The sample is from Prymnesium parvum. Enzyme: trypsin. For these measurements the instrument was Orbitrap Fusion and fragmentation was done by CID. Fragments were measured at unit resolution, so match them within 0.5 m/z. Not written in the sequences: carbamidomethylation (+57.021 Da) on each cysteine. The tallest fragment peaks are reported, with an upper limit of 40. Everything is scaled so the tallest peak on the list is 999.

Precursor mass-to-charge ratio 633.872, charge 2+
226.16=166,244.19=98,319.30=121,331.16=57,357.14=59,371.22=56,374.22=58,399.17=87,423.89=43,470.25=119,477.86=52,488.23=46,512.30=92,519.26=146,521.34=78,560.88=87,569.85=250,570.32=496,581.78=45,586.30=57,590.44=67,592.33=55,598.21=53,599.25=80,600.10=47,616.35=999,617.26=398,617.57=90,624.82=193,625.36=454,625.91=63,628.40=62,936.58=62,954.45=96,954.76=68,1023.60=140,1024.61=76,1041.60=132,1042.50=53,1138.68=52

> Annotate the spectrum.
244.19 = y(2); 331.16 = y(3); 628.40 = y(6); 954.45 = y(9); 477.86 = y(9)(2+); 1041.60 = y(10); 521.34 = y(10)(2+); 1138.68 = y(11); 570.32 = y(11)(2+); 226.16 = b(2); 1023.60 = b(10); 512.30 = b(10)(2+) or y(10)-H2O(2+); 560.88 = b(11)(2+) or y(11)-H2O(2+); 625.36 = p-H2O(2+); 1042.50 = y(10) 13C

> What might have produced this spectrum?
KPSPTKPTVSPK
Estimated confidence: very strong